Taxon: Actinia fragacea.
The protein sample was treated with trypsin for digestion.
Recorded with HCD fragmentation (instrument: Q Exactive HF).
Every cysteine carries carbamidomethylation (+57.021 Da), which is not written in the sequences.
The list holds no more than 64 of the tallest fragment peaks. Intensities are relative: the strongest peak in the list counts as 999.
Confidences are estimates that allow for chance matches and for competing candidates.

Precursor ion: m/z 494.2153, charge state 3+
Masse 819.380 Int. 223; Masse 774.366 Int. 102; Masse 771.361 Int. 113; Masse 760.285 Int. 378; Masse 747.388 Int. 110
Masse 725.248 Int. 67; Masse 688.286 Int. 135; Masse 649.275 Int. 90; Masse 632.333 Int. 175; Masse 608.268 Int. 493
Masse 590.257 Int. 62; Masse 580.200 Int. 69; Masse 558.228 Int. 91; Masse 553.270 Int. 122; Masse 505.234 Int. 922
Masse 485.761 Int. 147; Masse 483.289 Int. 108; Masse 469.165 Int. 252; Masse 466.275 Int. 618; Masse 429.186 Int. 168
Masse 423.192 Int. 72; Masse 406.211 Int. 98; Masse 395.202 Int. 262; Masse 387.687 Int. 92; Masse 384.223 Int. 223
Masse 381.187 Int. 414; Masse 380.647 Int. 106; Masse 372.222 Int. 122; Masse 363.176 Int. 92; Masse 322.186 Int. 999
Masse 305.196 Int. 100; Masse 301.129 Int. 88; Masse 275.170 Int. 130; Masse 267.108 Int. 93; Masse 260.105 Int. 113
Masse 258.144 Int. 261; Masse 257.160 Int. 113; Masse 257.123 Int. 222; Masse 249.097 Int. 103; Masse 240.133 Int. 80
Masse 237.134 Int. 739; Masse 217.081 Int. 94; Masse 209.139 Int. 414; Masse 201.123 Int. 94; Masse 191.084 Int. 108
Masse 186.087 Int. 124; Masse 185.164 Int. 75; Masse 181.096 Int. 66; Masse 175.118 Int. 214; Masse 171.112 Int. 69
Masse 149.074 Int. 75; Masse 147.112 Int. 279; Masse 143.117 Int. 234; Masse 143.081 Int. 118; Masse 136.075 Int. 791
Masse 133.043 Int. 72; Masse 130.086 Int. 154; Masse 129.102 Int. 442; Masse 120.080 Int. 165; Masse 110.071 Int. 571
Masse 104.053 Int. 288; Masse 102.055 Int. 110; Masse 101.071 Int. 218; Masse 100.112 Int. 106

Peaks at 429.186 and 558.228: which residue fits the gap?
The gap equals 129.042 and corresponds to glutamate (E), which has a residue mass of 129.043.

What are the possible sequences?
YQHESDLDSMQK
P(correct): 0.99

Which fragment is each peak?
y1 (147.11); y2 (275.17); y3 (406.21); y5 (608.27); b3 (429.19); b4 (558.23); b6 (760.29); b6(2+) (380.65); y1-H2O (129.10); y1-NH3 (130.09); y2-H2O (257.16); y2-NH3 (258.14); y5-H2O (590.26); HESD internal (469.17); Q immonium (101.07); E immonium (102.06); M immonium (104.05); H immonium (110.07); Y immonium (136.08)

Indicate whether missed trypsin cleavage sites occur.
No missed cleavages.